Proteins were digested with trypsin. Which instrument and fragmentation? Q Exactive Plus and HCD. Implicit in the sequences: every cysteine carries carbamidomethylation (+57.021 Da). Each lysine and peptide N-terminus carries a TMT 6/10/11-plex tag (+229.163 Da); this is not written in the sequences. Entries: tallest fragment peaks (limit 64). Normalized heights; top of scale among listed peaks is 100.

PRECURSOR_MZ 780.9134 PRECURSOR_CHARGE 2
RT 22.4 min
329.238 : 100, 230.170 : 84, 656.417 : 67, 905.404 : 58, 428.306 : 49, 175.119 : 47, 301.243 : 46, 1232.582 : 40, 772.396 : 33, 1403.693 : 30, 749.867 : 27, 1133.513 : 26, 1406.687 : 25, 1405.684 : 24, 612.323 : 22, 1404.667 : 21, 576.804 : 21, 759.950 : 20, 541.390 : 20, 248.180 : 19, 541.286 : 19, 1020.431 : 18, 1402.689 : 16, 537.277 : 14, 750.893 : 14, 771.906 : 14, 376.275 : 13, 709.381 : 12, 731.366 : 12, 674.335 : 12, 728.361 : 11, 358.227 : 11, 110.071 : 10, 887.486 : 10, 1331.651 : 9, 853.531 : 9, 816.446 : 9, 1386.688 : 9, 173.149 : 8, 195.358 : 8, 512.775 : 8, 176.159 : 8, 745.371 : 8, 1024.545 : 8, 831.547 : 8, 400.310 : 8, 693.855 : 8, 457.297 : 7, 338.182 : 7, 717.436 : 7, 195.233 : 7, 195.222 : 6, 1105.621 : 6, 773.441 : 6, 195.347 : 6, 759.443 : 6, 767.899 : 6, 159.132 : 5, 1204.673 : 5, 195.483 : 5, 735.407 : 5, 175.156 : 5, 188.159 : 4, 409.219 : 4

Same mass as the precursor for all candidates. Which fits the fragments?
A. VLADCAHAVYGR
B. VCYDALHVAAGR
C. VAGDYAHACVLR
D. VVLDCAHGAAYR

The answer is D. b and y ions matched: 5 for A, 5 for B, 6 for C and 22 for D.

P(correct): 0.99
Labelled peaks:
110.071	imm H
175.119	y1+
230.170	whole tag
301.243	a1+
329.238	b1+
338.182	y2+
400.310	a2+
409.219	y3+
428.306	b2+
512.775	b7++
537.277	y5+
541.286	b8++
541.390	b3+
576.804	b9++
612.323	b10++
656.417	b4+
674.335	y6+
693.855	b11++
745.371	y7+
771.906	p-H2O++
772.396	p-NH3++
816.446	b5+
887.486	b6+
905.404	y8+
1020.431	y9+
1024.545	b7+
1133.513	y10+
1232.582	y11+